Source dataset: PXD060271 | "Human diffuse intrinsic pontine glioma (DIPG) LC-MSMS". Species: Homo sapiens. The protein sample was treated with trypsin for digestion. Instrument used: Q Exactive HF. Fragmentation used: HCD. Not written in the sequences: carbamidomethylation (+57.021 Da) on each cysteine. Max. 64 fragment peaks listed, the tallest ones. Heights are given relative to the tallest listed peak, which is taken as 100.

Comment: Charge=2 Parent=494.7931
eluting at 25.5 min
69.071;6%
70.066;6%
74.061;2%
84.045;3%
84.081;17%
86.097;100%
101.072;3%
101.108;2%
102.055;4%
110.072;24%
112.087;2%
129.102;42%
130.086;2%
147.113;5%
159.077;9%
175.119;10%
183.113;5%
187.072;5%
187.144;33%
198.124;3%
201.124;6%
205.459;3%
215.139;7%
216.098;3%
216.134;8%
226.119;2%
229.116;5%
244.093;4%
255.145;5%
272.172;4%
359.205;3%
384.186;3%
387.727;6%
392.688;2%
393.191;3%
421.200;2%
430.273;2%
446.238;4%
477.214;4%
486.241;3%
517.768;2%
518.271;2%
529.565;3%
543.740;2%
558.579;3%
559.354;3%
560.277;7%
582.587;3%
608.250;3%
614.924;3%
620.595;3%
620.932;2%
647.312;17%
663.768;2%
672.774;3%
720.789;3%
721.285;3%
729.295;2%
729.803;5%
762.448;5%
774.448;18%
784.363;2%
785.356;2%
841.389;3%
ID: TISQAVNKK - 0.85; else anything else - 0.15
PTMs: none | Chemical formula: C42H77N13O14 | Intensity explained: 52% | Bonds covered: 3 of 8 | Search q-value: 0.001 | Protein's organism: Homo sapiens | Precursor neutral mass: 987.572 Da
Peak assignments:
| m/z | ion |
|---|---|
| 147.113 | y1 |
| 559.354 | y5 |
| 774.448 | y7 |
| 387.727 | y7++ |
| 215.139 | b2 |
| 129.102 | y1-H2O |
| 130.086 | y1-NH3 |
| 74.061 | a1 |
| 187.144 | a2 |
| 84.045 | Imm-Q-NH3 |
| 84.081 | Imm-K-NH3 |
| 86.097 | Imm-L/I |
| 101.072 | Imm-Q |
| 101.108 | Imm-K |